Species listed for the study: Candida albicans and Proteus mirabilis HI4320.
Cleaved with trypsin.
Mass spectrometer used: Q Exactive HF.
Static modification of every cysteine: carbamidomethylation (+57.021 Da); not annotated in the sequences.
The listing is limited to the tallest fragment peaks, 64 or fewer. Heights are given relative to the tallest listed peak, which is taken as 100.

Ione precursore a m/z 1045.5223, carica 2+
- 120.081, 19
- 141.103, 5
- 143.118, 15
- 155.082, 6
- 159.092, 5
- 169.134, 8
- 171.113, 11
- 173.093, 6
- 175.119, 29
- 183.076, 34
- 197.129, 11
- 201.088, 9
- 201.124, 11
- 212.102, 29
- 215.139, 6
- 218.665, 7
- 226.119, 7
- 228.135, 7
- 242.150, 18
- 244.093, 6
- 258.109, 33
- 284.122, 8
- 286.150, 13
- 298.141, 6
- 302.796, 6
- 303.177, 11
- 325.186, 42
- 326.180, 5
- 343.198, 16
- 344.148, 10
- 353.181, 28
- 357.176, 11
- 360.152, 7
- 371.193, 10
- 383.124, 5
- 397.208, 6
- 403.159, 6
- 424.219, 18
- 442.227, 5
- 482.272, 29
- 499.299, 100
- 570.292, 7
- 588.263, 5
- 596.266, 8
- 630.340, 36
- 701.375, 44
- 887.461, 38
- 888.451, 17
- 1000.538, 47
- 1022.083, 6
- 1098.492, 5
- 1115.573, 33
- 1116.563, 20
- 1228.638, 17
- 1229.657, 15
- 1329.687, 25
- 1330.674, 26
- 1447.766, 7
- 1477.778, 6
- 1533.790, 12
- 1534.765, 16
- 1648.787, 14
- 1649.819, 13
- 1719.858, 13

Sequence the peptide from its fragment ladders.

Converting the precursor at m/z 1045.5223 (2+) to neutral mass gives 2089.030 Da.

Beginning at water plus a proton (19.018), read the y ions from the C-terminus:
y1 175.119: +156.101 = R
y2 303.177: +128.058 = Q
y4 499.299: +196.122 = a mass that would fit P + V
y5 630.340: +131.041 = M
y6 701.375: +71.035 = A
y7 887.461: +186.086 = W
y8 1000.538: +113.077 = L/I
y9 1115.573: +115.035 = D
y10 1228.638: +113.065 = L/I
y11 1329.687: +101.049 = T
y13 1533.790: +204.103 = a mass that would fit F + G
y? 1719.858: +186.068 = a mass that would fit W, or A + D, or E + G
Difference between MH+ and the last y ion: 370.18 = a gap, left open

b ions in order from the N-terminus, measured from a proton (1.007):
b2 201.088: +200.081 = a mass that would fit A + E
b3 258.109: +57.021 = G
b4 371.193: +113.084 = L/I
b5 442.227: +71.034 = A

Between the cleavages of b 442.227 and y 1533.790, by the precursor mass: 115.03 = D

Together the steps give [200.081 Da]GLAD[204.103 Da]TLDLWAM[196.122 Da]QR, with each open stretch written as its mass. Each L may be isoleucine.

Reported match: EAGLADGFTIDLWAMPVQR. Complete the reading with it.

200.081 = EA (calculated 200.080)
204.103 = GF (calculated 204.090)
196.122 = PV (calculated 196.121)
The whole peptide comes to 2089.030 Da, against 2089.030 measured.

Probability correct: 0.99
Annotated peaks:
ion	m/z
imm F	120.081
internal GL-CO	143.118
imm W	159.092
internal PV-CO	169.134
internal GL	171.113
a2	173.093
y1	175.119
b2-H2O	183.076
internal PV	197.129
b2	201.088
internal TI	215.139
internal VQ	228.135
internal AGL	242.150
internal ADG	244.093
b3	258.109
y2-NH3	286.150
y2	303.177
internal PVQ	325.186
a4	343.198
b4-H2O	353.181
internal GLAD	357.176
b4	371.193
b5-H2O	424.219
b5	442.227
y4-NH3	482.272
y4	499.299
b7-H2O	596.266
y5	630.340
y6	701.375
y7	887.461
y8	1000.538
y9	1115.573
y10	1228.638
y11	1329.687
y13	1533.790
y15	1719.858